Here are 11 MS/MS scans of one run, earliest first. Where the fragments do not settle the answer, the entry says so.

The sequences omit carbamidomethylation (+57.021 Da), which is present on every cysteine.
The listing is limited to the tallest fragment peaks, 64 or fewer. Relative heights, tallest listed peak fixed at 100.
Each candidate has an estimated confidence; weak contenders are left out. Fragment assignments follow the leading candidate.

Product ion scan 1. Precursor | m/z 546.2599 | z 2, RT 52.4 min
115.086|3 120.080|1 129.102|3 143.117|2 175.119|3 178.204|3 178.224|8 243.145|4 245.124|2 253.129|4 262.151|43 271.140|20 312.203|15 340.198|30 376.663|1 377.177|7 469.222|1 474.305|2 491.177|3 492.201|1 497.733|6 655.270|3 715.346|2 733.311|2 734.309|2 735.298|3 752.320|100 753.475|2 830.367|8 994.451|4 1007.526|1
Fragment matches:
| m/z | ion |
|---|---|
| 175.119 | y1 |
| 262.151 | y2 |
| 377.177 | y3 |
| 492.201 | y4 |
| 655.270 | y5 |
| 752.320 | y6 |
| 376.663 | y6++ |
| 994.451 | y7 |
| 497.733 | y7++ |
| 340.198 | b2 |
| 715.346 | b5 |
| 830.367 | b6 |
| 245.124 | y2-NH3 |
| 734.309 | y6-H2O |
| 735.298 | y6-NH3 |
| 312.203 | a2 |
| 491.177 | internal PYDD |
First choice: PK[+114.0429]PYDDSR
Match confidence: 0.99

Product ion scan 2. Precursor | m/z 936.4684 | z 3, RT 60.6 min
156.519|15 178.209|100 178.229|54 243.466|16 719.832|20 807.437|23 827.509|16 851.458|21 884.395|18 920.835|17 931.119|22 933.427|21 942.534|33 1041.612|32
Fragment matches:
| m/z | ion |
|---|---|
| 827.509 | y6 |
| 942.534 | y7 |
| 1041.612 | y8 |
| 807.437 | y13++ |
| 719.832 | b11++ |
| 933.427 | b15++ |
First choice: HCEHTK[+114.0429]SLSPFNDVVDK[+114.0429]TPVIR
Match confidence: 0.35

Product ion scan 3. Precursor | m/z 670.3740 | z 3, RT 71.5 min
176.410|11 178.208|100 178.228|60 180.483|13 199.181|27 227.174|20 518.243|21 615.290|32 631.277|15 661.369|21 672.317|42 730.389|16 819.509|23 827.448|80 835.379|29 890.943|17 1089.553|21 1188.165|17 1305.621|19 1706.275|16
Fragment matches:
| m/z | ion |
|---|---|
| 518.243 | y5 |
| 615.290 | y6 |
| 672.317 | y7 |
| 835.379 | y8 |
| 730.389 | y13++ |
| 827.448 | y15++ |
| 227.174 | b2 |
| 199.181 | a2 |
First choice: LLQPPK[+114.0429]GVLLYGPPGCGK isolated at M+1
Match confidence: 0.90

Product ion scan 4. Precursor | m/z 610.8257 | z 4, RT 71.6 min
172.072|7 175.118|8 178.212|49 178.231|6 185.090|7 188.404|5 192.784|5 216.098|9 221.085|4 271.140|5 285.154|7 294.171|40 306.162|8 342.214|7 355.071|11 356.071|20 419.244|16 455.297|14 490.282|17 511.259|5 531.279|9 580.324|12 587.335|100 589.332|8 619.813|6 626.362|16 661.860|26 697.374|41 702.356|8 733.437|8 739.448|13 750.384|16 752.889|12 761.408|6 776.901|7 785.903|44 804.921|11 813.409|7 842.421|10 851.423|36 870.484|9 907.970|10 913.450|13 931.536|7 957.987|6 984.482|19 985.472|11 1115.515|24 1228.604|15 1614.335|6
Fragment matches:
| m/z | ion |
|---|---|
| 175.118 | y1 |
| 306.162 | y2 |
| 419.244 | y3 |
| 490.282 | y4 |
| 587.335 | y5 |
| 294.171 | y5++ |
| 702.356 | y6 |
| 750.384 | y13++ |
| 785.903 | y14++ |
| 851.423 | y15++ |
| 907.970 | y16++ |
| 172.072 | b2 |
| 285.154 | b3 |
| 626.362 | b5 |
| 739.448 | b6 |
| 870.484 | b7 |
| 580.324 | b15+++ |
| 776.901 | y14-H2O++ |
| 842.421 | y15-H2O++ |
| 804.921 | b14-NH3++ |
| 216.098 | internal TN |
| 342.214 | internal K[+114.0429]V |
| 455.297 | internal IK[+114.0429]V |
First choice: GNIK[+114.0429]VLMATNRPDTLDPALMR
Match confidence: 0.99

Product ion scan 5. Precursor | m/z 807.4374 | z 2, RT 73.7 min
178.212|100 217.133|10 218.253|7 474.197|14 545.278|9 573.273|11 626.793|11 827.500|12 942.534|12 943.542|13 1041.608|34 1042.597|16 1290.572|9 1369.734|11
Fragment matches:
| m/z | ion |
|---|---|
| 827.500 | y6 |
| 942.534 | y7 |
| 1041.608 | y8 |
| 1369.734 | y11 |
| 474.197 | b4 |
| 573.273 | b5 |
| 217.133 | a2 |
| 943.542 | y7 M+1 |
First choice: PFNDVVDK[+114.0429]TPVIR
Match confidence: 0.90

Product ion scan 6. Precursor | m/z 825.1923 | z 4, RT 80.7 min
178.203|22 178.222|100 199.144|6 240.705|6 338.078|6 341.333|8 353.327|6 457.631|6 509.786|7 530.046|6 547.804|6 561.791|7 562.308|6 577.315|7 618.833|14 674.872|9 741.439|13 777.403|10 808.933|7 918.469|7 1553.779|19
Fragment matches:
| m/z | ion |
|---|---|
| 562.308 | y5 |
| 918.469 | y17++ |
| 561.791 | b9++ |
| 674.872 | b11++ |
First choice: FINEDRLPHLLLYGPPGTGK[+114.0429]TSTILACAK isolated at M+1
Match confidence: 0.55

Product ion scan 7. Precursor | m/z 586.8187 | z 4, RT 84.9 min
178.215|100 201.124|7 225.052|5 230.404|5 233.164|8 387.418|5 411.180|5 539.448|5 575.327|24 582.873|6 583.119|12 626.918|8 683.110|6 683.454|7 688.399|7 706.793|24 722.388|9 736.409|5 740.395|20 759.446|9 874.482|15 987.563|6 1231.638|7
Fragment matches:
| m/z | ion |
|---|---|
| 575.327 | y4 |
| 688.399 | y5 |
| 759.446 | y6 |
| 874.482 | y7 |
| 987.563 | y8 |
| 1231.638 | y10 |
| 740.395 | b6 |
| 722.388 | b6-H2O |
First choice: EK[+114.0429]APSIIFIDELDAIGTK[+114.0429]R
Match confidence: 0.35

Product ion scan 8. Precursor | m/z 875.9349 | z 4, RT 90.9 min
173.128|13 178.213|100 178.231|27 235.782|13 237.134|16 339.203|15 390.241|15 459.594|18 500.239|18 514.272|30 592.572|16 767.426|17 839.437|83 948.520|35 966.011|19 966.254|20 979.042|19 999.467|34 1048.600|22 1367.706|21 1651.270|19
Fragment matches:
| m/z | ion |
|---|---|
| 514.272 | y4 |
| 839.437 | y7 |
| 999.467 | y8 |
| 500.239 | y8++ |
| 173.128 | a2 |
First choice: LSSIK[+114.0429]SQTIYEIIDNSQGFYVCPVEPQNR isolated at M+1
Match confidence: 0.60

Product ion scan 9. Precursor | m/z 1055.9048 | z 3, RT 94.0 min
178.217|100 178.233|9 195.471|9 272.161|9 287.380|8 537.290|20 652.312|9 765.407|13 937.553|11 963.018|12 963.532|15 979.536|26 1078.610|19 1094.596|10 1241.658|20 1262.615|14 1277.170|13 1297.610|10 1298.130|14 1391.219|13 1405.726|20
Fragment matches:
| m/z | ion |
|---|---|
| 537.290 | y5 |
| 652.312 | y6 |
| 765.407 | y7 |
| 979.536 | y9 |
| 1078.610 | y10 |
| 1241.658 | y11 |
| 1277.170 | y21++ |
| 1391.219 | y23++ |
| 272.161 | b3 |
| 963.018 | b16++ |
First choice: GITIDISLWK[+42.0470]FETSKYYVTIIDAPGHR
Match confidence: 0.20
Lower-ranked matches: GITIDISLWKFETSK[+42.0470]YYVTIIDAPGHR (prob. 0.20)
The peaks do not settle the modification site.

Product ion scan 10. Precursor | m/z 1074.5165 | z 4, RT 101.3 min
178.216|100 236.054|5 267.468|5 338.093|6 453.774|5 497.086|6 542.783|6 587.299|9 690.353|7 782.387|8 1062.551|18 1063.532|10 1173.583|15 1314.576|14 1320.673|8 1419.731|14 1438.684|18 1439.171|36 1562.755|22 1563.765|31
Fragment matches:
| m/z | ion |
|---|---|
| 1062.551 | y7 |
| 1562.755 | y12 |
| 1438.684 | y24++ |
| 690.353 | b5 |
| 1173.583 | b10 |
| 587.299 | b10++ |
| 1320.673 | b11 |
| 1419.731 | b12 |
| 542.783 | b9-H2O++ |
| 1563.765 | y12 M+1 |
First choice: K[+114.0429]IGYNPDTVAFVPISGWNGDNMLEPSANMPWFK[+114.0429]GWK
Match confidence: 0.30

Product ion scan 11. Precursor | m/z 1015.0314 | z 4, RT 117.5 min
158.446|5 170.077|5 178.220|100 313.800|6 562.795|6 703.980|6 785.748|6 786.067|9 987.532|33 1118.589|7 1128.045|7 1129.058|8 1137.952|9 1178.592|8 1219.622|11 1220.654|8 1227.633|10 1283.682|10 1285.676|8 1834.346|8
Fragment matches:
| m/z | ion |
|---|---|
| 987.532 | y9 |
| 1118.589 | y10 |
| 1219.622 | y11 |
| 1128.045 | b18++ |
| 1283.682 | b21++ |
| 1285.676 | y24-NH3++ |
First choice: GFK[+114.0429]DQIYDIFQKLNSNTQVVLLSATMPSDVLEVTK isolated at M+1
Match confidence: 0.35
Lower-ranked matches: GFKDQIYDIFQK[+114.0429]LNSNTQVVLLSATMPSDVLEVTK isolated at M+1 (prob. 0.20)
The peaks do not settle the modification site.

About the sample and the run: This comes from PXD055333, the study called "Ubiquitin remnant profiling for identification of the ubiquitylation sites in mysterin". The specimen is from Homo sapiens. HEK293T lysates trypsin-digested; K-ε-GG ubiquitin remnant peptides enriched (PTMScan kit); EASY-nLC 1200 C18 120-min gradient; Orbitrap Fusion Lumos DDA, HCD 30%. Sample details: strain: HEK293T; material: cells; genotype: mysterin RING finger and RZ finger mutant (H4014N/H4509A) overexpression; extract: K-ε-GG ubiquitin remnant peptide enrichment. For digestion, trypsin was used. Instrument and fragmentation method: Orbitrap Fusion Lumos, HCD.